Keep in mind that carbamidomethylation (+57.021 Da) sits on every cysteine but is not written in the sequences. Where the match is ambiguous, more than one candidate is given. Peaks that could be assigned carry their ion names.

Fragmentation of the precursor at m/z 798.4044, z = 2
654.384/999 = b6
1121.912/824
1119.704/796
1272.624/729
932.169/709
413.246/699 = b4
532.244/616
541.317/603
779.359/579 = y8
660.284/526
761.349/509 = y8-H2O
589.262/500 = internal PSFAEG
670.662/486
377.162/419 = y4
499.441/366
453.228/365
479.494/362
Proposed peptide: DLLAQLYPSFAEGAT
Certainty: good
Chemical formula: C73H110N16O24; Calculated monoisotopic mass: 1594.7879 Da; Mass error: +4.0 ppm; Bond coverage: 4 of 14; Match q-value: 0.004; Precursor neutral mass: 1594.794 Da; Termini: one end was not made by the enzyme; Order not shown by the fragments: D1-A4, Q5-L6, P8-A11, E12-T15

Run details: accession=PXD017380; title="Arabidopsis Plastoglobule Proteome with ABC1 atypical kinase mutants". Sample source (organism): Arabidopsis thaliana. Conditions of this sample: strain: Col-0; time: 2.5 weeks growth; medium: soil, 16 hour photoperiod. Peptides were generated by digestion with trypsin. The spectra were recorded on Q Exactive.